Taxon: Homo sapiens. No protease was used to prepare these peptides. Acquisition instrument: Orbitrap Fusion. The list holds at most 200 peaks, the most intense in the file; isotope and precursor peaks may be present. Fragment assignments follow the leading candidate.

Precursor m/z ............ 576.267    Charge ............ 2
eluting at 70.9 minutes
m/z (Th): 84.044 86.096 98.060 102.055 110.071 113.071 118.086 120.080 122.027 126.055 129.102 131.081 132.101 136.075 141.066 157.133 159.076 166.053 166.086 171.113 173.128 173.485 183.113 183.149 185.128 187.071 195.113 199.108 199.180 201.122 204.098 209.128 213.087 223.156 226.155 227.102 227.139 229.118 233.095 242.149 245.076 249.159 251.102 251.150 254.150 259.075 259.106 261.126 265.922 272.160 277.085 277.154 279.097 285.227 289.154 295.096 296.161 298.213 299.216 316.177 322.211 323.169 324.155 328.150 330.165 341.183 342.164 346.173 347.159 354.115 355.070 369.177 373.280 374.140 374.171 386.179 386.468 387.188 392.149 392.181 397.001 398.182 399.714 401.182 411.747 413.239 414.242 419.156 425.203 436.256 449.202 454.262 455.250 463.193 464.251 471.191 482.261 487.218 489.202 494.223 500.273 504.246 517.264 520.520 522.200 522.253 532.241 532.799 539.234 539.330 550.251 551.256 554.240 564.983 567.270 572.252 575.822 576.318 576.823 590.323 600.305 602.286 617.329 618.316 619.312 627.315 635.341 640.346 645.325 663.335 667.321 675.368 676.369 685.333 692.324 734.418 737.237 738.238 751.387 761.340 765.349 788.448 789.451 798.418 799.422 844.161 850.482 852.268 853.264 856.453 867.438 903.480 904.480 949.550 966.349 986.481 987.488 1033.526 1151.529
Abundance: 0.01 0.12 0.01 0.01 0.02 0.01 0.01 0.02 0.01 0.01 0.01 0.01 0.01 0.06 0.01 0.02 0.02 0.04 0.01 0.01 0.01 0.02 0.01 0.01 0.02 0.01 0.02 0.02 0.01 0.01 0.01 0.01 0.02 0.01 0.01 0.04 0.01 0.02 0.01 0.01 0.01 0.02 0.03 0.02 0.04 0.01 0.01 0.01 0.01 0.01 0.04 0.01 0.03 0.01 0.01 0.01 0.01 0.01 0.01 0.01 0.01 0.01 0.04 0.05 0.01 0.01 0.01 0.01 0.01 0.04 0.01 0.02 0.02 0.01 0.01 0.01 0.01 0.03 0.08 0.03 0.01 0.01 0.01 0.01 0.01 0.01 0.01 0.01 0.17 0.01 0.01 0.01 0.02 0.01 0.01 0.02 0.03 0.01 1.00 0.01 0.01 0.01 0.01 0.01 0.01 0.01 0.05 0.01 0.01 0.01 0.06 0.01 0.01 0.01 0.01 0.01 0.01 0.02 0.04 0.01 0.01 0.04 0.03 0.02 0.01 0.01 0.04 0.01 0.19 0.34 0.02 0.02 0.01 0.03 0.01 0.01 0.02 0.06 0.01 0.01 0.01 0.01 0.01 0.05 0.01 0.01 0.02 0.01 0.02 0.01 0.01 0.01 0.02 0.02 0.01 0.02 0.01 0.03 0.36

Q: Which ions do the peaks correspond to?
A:
- y1 +M(+15.99), 166.05
- y2 +E, 295.10
- y3 +P, 392.15
- y4 +P, 489.20
- y5 +L, 602.29
- y6 +Y, 765.35
- b2 +GT, 159.08
- b3 +L, 272.16
- b4 +D, 387.19
- b5 +Y, 550.25
- b6 +L, 663.34
- b9 +PPE, 986.48
- y2-H2O, 277.09
- y3-CH4SO, 328.15
- y3-H2O, 374.14
- y4-CH4SO, 425.20
- y4-H2O, 471.19
- b2-H2O, 141.07
- b3-H2O, 254.15
- b4-H2O, 369.18
- b5-H2O, 532.24
- b6-H2O, 645.33
- a2, 131.08
- a5, 522.25
- a6, 635.34
- precursor, 1151.53
- internal-PP, 195.11
- internal-PE-CO, 199.11
- internal-LD-CO, 201.12
- internal-PE, 227.10
- internal-LD, 229.12
- internal-YL-CO, 249.16
- internal-DY-CO, 251.10
- internal-YL, 277.15
- internal-DY, 279.10
- internal-PPE, 324.16
- internal-TLD, 330.17
- internal-LDY, 392.18
- Imm-E-H2O, 84.04
- Imm-L/I, 86.10
- Imm-E, 102.06
- Imm-Y, 136.08
- b5 isotope, 551.26
- b9 isotope, 987.49

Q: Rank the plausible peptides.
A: GTLDYLPPEM(+15.99)
Match probability: 0.99
Could also be: none close

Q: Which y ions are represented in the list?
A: y1, y2, y3, y4, y5 and y6.

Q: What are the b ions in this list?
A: b2, b3, b4, b5, b6 and b9.

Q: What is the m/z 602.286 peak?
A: Peak m/z 602.286 -> y5: the last 5 residues (LPPEM), charge 1+.

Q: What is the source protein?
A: Aurora kinase B (AURKB, Q96GD4), residues 235 to 244 (other genes whose proteins hold it: 2).